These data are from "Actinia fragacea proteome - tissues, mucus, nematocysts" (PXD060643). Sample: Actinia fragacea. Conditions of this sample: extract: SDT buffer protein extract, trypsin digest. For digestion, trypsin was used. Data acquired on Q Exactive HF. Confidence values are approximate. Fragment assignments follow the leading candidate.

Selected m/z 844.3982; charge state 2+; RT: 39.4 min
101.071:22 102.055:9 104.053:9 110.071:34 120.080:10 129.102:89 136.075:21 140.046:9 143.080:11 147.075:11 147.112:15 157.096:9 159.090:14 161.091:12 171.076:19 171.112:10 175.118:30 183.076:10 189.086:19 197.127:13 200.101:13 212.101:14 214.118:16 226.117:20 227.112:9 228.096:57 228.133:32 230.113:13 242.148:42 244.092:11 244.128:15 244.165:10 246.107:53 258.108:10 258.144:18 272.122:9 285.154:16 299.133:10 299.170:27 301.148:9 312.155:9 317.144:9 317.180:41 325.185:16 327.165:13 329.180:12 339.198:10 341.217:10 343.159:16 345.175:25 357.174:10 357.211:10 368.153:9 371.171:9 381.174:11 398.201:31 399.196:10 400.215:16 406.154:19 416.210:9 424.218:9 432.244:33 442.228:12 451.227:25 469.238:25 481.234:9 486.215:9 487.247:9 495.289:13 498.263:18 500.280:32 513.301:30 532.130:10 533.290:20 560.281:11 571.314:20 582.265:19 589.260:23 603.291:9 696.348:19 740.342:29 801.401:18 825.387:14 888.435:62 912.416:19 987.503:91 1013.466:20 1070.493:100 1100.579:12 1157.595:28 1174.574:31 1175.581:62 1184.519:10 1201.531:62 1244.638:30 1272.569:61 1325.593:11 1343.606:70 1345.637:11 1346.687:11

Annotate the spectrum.
1070.493 → y10
129.102 → y1-H2O
1343.606 → y13
1201.531 → y11
1272.569 → y12
228.096 → b3-H2O
246.107 → b3
242.148 → int. VAA
317.180 → a4
432.244 → y4
228.133 → int. GVA
398.201 → b5-H2O
299.170 → int. GVAA
469.238 → b6-H2O
345.175 → b4
136.075 → Y immonium
1013.466 → y9
533.290 → y5
189.086 → b2
696.348 → y6
171.076 → b2-H2O
258.144 → int. TGV
147.112 → y1
244.128 → y2-H2O
825.387 → y7
327.165 → b4-H2O
329.180 → int. TGVA
161.091 → a2
1325.593 → y13-H2O
357.211 → y3-H2O
102.055 → E immonium
487.247 → b6
416.210 → b5
104.053 → M immonium

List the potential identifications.
* STGVAAMGTSEYTGLDK [confident]